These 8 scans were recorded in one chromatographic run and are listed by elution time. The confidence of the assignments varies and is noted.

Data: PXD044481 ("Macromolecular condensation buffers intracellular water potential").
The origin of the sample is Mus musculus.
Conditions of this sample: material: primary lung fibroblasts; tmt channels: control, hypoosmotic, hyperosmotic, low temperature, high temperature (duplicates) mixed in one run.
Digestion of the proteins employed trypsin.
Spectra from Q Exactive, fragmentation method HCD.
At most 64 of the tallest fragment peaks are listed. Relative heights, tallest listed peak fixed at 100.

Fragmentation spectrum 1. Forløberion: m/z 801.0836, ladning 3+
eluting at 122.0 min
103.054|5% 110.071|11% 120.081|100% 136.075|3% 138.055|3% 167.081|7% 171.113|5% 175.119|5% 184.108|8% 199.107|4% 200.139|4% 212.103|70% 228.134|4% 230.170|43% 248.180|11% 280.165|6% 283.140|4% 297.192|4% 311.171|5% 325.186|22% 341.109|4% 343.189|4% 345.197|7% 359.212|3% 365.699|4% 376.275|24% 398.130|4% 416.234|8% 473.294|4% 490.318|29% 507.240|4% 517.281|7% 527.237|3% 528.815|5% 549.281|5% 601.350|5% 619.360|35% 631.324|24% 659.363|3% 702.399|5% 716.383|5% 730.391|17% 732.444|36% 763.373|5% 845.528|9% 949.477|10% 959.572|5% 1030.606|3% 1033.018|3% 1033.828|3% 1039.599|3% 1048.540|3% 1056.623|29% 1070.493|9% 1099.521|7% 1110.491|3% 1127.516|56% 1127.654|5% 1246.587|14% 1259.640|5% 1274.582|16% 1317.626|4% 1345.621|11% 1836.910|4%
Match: [+229.1629]-DATNVGD[-18.0106]EGGFAPNILENK[+229.1629] - likely; alternatively [+229.1629]-DATNVGDE[-18.0106]GGFAPNILENK[+229.1629] - unlikely
Protein's organism: Mus musculus
Identified fragments, assuming the first:
m/z 120.081: F immonium
m/z 212.103: internal-PN
m/z 1127.516: b10
m/z 230.170: intact tag
m/z 732.444: y4
m/z 619.360: y3
m/z 1056.623: y7
m/z 490.318: y2
m/z 631.324: b4
m/z 376.275: y1
m/z 325.186: internal-PNI
m/z 730.391: b5
m/z 1274.582: b11
m/z 1246.587: a11
m/z 1345.621: b12
m/z 845.528: y5
m/z 1070.493: b9
m/z 416.234: b2
m/z 184.108: internal-PN-CO
m/z 345.197: b1
m/z 517.281: b3
m/z 1099.521: a10
m/z 1127.654: y8
m/z 959.572: y6
m/z 702.399: a5
m/z 601.350: y3-H2O
m/z 528.815: y7^2
m/z 473.294: y2-NH3
m/z 341.109: internal-GD[-18.0106]EG
m/z 200.139: internal-NI-CO
m/z 1317.626: a12
m/z 283.140: internal-APN
m/z 228.134: internal-NI
m/z 1039.599: y7-NH3
m/z 1110.491: b10-NH3

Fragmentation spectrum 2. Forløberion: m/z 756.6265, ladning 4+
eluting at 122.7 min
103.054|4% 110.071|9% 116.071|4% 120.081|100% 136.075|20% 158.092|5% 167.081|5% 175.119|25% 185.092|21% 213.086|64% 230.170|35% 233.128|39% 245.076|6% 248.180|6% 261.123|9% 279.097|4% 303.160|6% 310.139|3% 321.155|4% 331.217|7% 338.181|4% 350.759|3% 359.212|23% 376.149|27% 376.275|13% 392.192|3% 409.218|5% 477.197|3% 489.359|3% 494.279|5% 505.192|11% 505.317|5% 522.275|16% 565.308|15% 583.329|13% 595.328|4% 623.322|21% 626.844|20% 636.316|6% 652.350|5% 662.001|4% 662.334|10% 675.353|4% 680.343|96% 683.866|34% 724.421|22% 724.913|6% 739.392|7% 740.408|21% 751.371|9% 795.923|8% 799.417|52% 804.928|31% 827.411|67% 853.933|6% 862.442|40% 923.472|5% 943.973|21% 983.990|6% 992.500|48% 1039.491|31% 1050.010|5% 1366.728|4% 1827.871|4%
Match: [+229.1629]-EYTGFPDPYDELNSGK[+229.1629]GEGVAYR with an M+1 precursor - confident
Calculated mass: 3021.4762 Da | Protein's organism: Mus musculus | Order not fixed by the main ion series: G15-K16, G17-E18, G19-V20
Identified fragments:
m/z 120.081: F immonium
m/z 680.343: b4
m/z 827.411: b5
m/z 213.086: internal-PD
m/z 799.417: a5
m/z 992.500: y16^2
m/z 862.442: y14^2
m/z 233.128: internal-PY-CO
m/z 230.170: intact tag
m/z 683.866: y11^2
m/z 804.928: y13^2
m/z 1039.491: b7
m/z 376.149: internal-DPY
m/z 175.119: y1
m/z 359.212: b1
m/z 740.408: y12^2
m/z 623.322: b3
m/z 943.973: y15^2
m/z 185.092: internal-PD-CO
m/z 136.075: Y immonium
m/z 626.844: y10^2
m/z 522.275: b2
m/z 565.308: y5
m/z 583.329: y9^2
m/z 505.192: internal-PYDE
m/z 662.334: b4-H2O
m/z 261.123: internal-PY
m/z 751.371: y7
m/z 795.923: y13-H2O^2
m/z 331.217: a1
m/z 853.933: y14-NH3^2
m/z 983.990: y16-NH3^2
m/z 245.076: internal-DE
m/z 494.279: a2
m/z 158.092: y1-NH3
m/z 652.350: a4
m/z 1050.010: y17^2
m/z 409.218: y3
m/z 595.328: a3
m/z 321.155: y2-NH3
m/z 338.181: y2
m/z 675.353: y11-NH3^2
m/z 662.001: y16^3
m/z 1366.728: y11
m/z 279.097: internal-YD
m/z 392.192: y3-NH3
m/z 310.139: internal-PDP

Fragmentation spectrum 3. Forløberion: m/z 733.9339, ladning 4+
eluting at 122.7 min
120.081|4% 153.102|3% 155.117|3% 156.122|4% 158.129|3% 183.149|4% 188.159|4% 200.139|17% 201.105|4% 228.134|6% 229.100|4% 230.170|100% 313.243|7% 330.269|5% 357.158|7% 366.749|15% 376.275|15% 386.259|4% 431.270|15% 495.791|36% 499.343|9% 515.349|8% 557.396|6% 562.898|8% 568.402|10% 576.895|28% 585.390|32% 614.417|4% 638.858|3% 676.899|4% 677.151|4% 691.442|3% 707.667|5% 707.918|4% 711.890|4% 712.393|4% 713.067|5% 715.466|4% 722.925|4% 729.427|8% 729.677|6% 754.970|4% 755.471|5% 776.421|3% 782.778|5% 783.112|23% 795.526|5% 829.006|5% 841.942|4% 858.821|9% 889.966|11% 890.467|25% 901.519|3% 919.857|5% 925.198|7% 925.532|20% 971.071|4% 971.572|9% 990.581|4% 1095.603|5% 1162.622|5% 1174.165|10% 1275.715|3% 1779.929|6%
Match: [+229.1629]-K[+229.1629]PIK[+229.1629]PMQFLGDEETVRK[+229.1629] - probable
Calculated mass: 2931.7391 Da | Protein's organism: Mus musculus | Order not fixed by the main ion series: P2-K4, P5-Q7, G10-D11, T14-R16
Identified fragments:
m/z 230.170: intact tag
m/z 495.791: y6^2
m/z 431.270: y5^2
m/z 376.275: y1
m/z 366.749: y4^2
m/z 889.966: y13^2
m/z 568.402: internal-PIK[+229.1629]
m/z 515.349: y2-NH3
m/z 357.158: internal-PMQ
m/z 729.677: prec-NH3^4
m/z 1162.622: y8
m/z 782.778: y16^3
m/z 712.393: y10^2 isotope
m/z 711.890: y10^2
m/z 715.466: y4-NH3
m/z 614.417: y3-NH3
m/z 120.081: F immonium
m/z 990.581: y6
m/z 1275.715: y9

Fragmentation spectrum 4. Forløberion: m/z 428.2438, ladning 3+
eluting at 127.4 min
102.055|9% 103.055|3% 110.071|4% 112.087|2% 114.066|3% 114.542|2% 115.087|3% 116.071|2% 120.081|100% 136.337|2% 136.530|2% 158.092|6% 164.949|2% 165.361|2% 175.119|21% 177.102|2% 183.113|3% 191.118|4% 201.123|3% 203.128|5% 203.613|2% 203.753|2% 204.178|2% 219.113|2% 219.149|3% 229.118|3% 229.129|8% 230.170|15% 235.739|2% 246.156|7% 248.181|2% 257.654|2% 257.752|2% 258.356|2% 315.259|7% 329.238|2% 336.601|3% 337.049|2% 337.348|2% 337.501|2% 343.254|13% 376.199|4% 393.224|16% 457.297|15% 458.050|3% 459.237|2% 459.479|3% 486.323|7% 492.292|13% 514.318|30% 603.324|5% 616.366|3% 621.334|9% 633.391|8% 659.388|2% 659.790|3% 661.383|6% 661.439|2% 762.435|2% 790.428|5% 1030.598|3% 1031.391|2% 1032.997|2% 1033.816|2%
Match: [+229.1629]-LNGFEVFAR with an M+1 precursor - confident
Calculated mass: 1280.7080 Da | Protein's organism: Mus musculus | Order not fixed by the main ion series: none
Identified fragments:
m/z 120.081: F immonium
m/z 514.318: b3
m/z 175.119: y1
m/z 393.224: y3
m/z 457.297: b2
m/z 230.170: intact tag
m/z 343.254: b1
m/z 492.292: y4
m/z 102.055: E immonium
m/z 621.334: y5
m/z 633.391: a4
m/z 229.129: y2-NH3
m/z 246.156: y2
m/z 315.259: a1
m/z 486.323: a3
m/z 661.383: b4
m/z 158.092: y1-NH3
m/z 603.324: y5-H2O
m/z 790.428: b5
m/z 376.199: y3-NH3
m/z 191.118: internal-FA-CO
m/z 201.123: internal-EV-CO
m/z 229.118: internal-EV
m/z 762.435: a5
m/z 219.113: internal-FA
m/z 112.087: R-NH3 immonium

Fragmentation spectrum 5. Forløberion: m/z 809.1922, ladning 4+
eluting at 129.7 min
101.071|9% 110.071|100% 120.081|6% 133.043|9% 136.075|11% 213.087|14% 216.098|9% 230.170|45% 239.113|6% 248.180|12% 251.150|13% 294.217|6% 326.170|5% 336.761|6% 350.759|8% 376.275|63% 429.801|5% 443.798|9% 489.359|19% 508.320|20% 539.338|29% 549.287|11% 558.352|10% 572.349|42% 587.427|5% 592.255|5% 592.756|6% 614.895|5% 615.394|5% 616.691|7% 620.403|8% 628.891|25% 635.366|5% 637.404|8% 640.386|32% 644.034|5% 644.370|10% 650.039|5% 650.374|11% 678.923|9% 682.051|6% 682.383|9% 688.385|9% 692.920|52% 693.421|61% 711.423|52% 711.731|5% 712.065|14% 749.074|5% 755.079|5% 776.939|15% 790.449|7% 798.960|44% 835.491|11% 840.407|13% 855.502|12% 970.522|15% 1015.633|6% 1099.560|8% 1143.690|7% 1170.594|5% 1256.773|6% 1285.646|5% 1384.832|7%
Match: [+229.1629]-K[+229.1629]IWEQIQPDLHTNAEC[+57.0215]VATYK[+229.1629] with an M+2 precursor - probable
Calculated mass: 3230.7367 Da | Protein's organism: Mus musculus | Order not fixed by the main ion series: P8-D9, H11-T12, C16-V17
Identified fragments:
m/z 110.071: H immonium
m/z 376.275: y1
m/z 693.421: b7^2 isotope
m/z 711.423: y4
m/z 692.920: b7^2
m/z 230.170: intact tag
m/z 798.960: b9^2
m/z 572.349: b5^2
m/z 640.386: y3
m/z 539.338: y2
m/z 628.891: b6^2
m/z 508.320: b4^2
m/z 970.522: y6
m/z 712.065: b14^3 isotope
m/z 213.087: internal-PD
m/z 251.150: internal-LH
m/z 855.502: b10^2
m/z 136.075: Y immonium
m/z 650.374: b12^3 isotope
m/z 101.071: Q immonium
m/z 133.043: C(cam) immonium
m/z 216.098: internal-TN
m/z 443.798: b3^2
m/z 350.759: b2^2
m/z 1099.560: y7
m/z 1143.690: b5
m/z 1384.832: b7
m/z 790.449: b9-NH3^2
m/z 239.113: internal-HT
m/z 1015.633: b4
m/z 1256.773: b6
m/z 294.217: b1^2
m/z 1170.594: y8
m/z 587.427: b1
m/z 650.039: b12^3
m/z 711.731: b14^3
m/z 326.170: internal-PDL

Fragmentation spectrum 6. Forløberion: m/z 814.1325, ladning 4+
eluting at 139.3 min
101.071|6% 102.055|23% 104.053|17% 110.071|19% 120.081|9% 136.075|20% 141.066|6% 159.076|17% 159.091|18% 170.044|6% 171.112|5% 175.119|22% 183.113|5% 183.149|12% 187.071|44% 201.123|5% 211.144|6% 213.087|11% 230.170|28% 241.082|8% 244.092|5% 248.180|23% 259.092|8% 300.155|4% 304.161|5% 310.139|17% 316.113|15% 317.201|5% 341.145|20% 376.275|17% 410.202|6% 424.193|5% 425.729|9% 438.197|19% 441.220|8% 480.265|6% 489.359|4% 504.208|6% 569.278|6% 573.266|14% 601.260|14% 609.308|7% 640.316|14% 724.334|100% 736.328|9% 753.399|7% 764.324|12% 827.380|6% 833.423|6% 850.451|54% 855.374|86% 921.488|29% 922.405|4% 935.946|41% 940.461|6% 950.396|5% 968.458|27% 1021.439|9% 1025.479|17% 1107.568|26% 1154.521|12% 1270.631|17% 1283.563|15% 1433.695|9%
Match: [+229.1629]-SYEDMIGEEVPPDQYYWAPLAQHER with an M+1 precursor - confident
Calculated mass: 3251.5073 Da | Order not fixed by the main ion series: P11-Q14
Identified fragments:
m/z 724.334: b4
m/z 855.374: b5
m/z 850.451: y7
m/z 187.071: internal-GE
m/z 935.946: y15^2
m/z 921.488: y8
m/z 230.170: intact tag
m/z 968.458: b6
m/z 1107.568: y9
m/z 102.055: E immonium
m/z 175.119: y1
m/z 341.145: internal-PDQ
m/z 136.075: Y immonium
m/z 110.071: H immonium
m/z 438.197: internal-PPDQ
m/z 159.091: W immonium
m/z 104.053: M immonium
m/z 1025.479: b7
m/z 1270.631: y10
m/z 310.139: internal-PPD
m/z 159.076: internal-GE-CO
m/z 1283.563: b9
m/z 316.113: internal-GEE
m/z 640.316: y5
m/z 601.260: internal-PPDQY
m/z 764.324: internal-PPDQYY
m/z 1154.521: b8
m/z 183.149: internal-PL-CO
m/z 213.087: internal-PD
m/z 1433.695: y11
m/z 425.729: y7^2
m/z 259.092: internal-EE
m/z 241.082: internal-EE-H2O
m/z 441.220: y3
m/z 609.308: b3
m/z 753.399: y6
m/z 101.071: Q immonium
m/z 211.144: internal-PL
m/z 480.265: b2
m/z 827.380: a5
m/z 569.278: y4
m/z 833.423: y7-NH3
m/z 504.208: internal-PDQY
m/z 940.461: a6
m/z 317.201: b1
m/z 171.112: internal-IG
m/z 244.092: internal-DQ
m/z 304.161: y2
m/z 424.193: y3-NH3
m/z 300.155: internal-IGE

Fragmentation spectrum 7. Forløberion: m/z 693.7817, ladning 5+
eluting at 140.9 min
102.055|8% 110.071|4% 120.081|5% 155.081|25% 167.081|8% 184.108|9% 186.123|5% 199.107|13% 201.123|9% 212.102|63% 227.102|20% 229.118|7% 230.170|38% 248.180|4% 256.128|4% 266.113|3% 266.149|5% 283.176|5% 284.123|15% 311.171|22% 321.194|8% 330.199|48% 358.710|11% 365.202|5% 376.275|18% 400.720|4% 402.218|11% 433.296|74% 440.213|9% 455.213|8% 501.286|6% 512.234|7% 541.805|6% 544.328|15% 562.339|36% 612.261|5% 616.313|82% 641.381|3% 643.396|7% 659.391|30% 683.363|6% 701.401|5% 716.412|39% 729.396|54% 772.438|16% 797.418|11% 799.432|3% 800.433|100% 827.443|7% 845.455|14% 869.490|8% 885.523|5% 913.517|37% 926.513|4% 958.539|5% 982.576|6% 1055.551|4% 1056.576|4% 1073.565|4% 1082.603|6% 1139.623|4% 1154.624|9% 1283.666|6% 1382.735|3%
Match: [+229.1629]-GDVDLALPNVEGDLK[+229.1629]GPEIDIEGPEGK[+229.1629] with an M+1 precursor - confident
Calculated mass: 3462.8702 Da | Protein's organism: Mus musculus | Order not fixed by the main ion series: G1-D2, P8-E11, G12-E18
Identified fragments:
m/z 800.433: b6
m/z 616.313: b4
m/z 433.296: y2
m/z 212.102: internal-PN
m/z 729.396: b5
m/z 330.199: y4^2
m/z 716.412: y5
m/z 230.170: intact tag
m/z 913.517: b7
m/z 562.339: y3
m/z 659.391: y4
m/z 155.081: internal-GP
m/z 311.171: internal-PNV
m/z 227.102: internal-PE
m/z 376.275: y1
m/z 772.438: a6
m/z 544.328: y3-H2O
m/z 284.123: internal-GPE
m/z 845.455: y6
m/z 199.107: internal-PE-CO
m/z 402.218: b2
m/z 358.710: y5^2
m/z 201.123: internal-DL-CO
m/z 440.213: internal-PNVE
m/z 184.108: internal-PN-CO
m/z 321.194: y4-H2O^2
m/z 102.055: E immonium
m/z 455.213: internal-PEID
m/z 827.443: y6-H2O
m/z 229.118: internal-DL
m/z 643.396: internal-GDLK[+229.1629]
m/z 501.286: b3
m/z 612.261: internal-PNVEGD
m/z 885.523: a7
m/z 701.401: a5
m/z 958.539: y7
m/z 1073.565: y8
m/z 1139.623: b18^2
m/z 1055.551: y8-H2O
m/z 1056.576: y16^2
m/z 266.113: internal-GPE-H2O
m/z 641.381: y4-H2O

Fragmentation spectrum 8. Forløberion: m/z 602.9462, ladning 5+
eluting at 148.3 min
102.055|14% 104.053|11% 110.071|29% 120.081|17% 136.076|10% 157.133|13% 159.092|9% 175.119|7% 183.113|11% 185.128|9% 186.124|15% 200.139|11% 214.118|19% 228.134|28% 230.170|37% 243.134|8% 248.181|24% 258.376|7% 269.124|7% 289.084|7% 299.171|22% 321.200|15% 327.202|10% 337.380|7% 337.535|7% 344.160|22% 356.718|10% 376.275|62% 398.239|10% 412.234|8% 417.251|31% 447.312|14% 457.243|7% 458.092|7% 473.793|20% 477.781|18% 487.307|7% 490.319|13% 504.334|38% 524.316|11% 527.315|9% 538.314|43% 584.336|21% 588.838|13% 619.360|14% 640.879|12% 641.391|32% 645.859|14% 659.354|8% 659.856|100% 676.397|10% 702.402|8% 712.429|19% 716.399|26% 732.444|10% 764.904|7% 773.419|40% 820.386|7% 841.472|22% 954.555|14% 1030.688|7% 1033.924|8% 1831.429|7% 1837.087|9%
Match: [+229.1629]-MK[+229.1629]DLEENLNIAINVIEAHQK[+229.1629] with an M+1 precursor - confident
Calculated mass: 3008.6937 Da | Protein's organism: Mus musculus | Order not fixed by the main ion series: M1-D3, E6-N7
Identified fragments:
m/z 659.856: b7^2
m/z 376.275: y1
m/z 538.314: b5^2
m/z 773.419: b9^2
m/z 504.334: y2
m/z 230.170: intact tag
m/z 641.391: y3
m/z 417.251: b3^2
m/z 110.071: H immonium
m/z 228.134: internal-NL
m/z 716.399: b8^2
m/z 299.171: internal-NIA
m/z 841.472: y5
m/z 584.336: y8^2
m/z 473.793: b4^2
m/z 712.429: y4
m/z 214.118: internal-NV
m/z 477.781: y6^2
m/z 321.200: y3^2
m/z 186.124: internal-NV-CO
m/z 954.555: y6
m/z 102.055: E immonium
m/z 157.133: internal-IA-CO
m/z 640.879: y9^2
m/z 200.139: internal-NL-CO
m/z 104.053: M immonium
m/z 356.718: y4^2
m/z 676.397: y10^2
m/z 327.202: internal-INV
m/z 398.239: internal-AINV
m/z 185.128: internal-IA
m/z 527.315: y7^2
m/z 243.134: internal-LE
m/z 412.234: y5-H2O^2
m/z 487.307: y2-NH3
m/z 764.904: b9-NH3^2